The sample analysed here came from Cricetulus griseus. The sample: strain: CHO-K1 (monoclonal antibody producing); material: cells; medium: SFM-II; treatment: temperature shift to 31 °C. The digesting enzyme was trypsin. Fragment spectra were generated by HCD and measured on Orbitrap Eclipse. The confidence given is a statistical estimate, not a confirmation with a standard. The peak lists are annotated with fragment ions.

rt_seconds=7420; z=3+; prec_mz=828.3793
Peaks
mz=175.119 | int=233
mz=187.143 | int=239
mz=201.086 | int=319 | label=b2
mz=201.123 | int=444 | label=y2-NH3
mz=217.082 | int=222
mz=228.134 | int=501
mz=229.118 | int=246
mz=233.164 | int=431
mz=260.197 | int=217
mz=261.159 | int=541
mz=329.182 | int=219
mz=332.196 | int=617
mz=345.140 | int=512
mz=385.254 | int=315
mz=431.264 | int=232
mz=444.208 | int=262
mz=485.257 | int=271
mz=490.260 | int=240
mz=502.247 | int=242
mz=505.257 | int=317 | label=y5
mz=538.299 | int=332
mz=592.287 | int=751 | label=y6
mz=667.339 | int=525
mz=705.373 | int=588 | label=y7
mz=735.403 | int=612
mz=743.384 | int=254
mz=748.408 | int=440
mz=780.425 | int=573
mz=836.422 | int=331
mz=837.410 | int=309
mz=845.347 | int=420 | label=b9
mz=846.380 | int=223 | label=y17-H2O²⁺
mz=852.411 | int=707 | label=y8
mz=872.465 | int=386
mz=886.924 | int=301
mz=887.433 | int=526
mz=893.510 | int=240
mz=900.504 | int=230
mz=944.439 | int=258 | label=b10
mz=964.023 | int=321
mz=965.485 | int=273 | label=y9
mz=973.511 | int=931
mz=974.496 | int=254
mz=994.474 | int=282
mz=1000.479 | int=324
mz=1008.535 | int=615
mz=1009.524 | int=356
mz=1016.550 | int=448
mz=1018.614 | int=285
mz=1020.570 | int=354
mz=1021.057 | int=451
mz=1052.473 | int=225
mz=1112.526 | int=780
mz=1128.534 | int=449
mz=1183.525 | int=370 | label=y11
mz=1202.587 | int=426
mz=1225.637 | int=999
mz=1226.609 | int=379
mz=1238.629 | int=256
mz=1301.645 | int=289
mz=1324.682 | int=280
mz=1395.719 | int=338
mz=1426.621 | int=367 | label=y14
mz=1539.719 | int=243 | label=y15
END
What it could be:
1) AESSDVANAVLDGADCIM[Oxidation]LSGETAK: 90%
Calculated mass: 2482.1203 Da; Share of listed intensity explained: 21%; Bond coverage: 10 of 24; Measured neutral mass: 2482.116 Da; Stretches of unproven order: A1-E2, S3-A9, D12-A14, D15-C16, G21-K25